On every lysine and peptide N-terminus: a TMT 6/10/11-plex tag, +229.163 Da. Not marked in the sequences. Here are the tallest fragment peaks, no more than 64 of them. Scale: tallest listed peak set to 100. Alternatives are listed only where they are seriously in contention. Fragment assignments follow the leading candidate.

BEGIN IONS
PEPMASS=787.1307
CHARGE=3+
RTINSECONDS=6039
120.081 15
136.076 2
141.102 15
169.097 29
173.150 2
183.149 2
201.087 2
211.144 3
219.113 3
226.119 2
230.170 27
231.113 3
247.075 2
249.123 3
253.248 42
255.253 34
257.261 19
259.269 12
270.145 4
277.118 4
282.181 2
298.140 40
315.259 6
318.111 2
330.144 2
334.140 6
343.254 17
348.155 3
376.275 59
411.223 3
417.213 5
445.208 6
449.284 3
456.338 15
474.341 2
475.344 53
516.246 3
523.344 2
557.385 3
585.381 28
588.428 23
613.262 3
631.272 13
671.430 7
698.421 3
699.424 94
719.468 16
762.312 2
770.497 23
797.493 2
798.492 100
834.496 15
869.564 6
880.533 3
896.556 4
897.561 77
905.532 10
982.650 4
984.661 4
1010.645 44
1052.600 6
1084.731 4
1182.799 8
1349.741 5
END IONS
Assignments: 376.28 [y1] | 475.34 [y2] | 588.43 [y3] | 719.47 [y4] | 834.50 [y5] | 905.53 [y6] | 1052.60 [y7] | 1349.74 [y10] | 343.25 [b1] | 456.34 [b2] | 585.38 [b3] | 699.42 [b4] | 798.49 [b5] | 897.56 [b6] | 1010.65 [b7] | 880.53 [b6-NH3] | 315.26 [a1] | 557.39 [a3] | 671.43 [a4] | 770.50 [a5] | 869.56 [a6] | 982.65 [a7] | 141.10 [int(PA-CO)] | 169.10 [int(PA)] | 183.15 [int(LP-CO)] | 201.09 [int(AE)] | 211.14 [int(LP)] | 219.11 [int(FA)] | 247.08 [int(DM)] | 249.12 [int(EF-CO)] | 277.12 [int(EF)] | 282.18 [int(LPA)] | 298.14 [int(PAE)] | 318.11 [int(ADM)] | 330.14 [int(AEF-H2O)] | 334.14 [int(FAD)] | 348.16 [int(AEF)] | 411.22 [int(LPAE)] | 445.21 [int(PAEF)] | 516.25 [int(PAEFA)] | 631.27 [int(PAEFAD)] | 120.08 [immonium F] | 230.17 [cleaved tag]
Candidate: ILENVVLPAEFADMLVK, probability 99%
Mods: only the fixed ones
Order not fixed by the main ion series: P8-E10

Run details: The sample was prepared from Lathyrus oleraceus subsp. oleraceus. The sample: material: seed protein isolate. The sample was digested using trypsin. Note that the instrument was Q Exactive.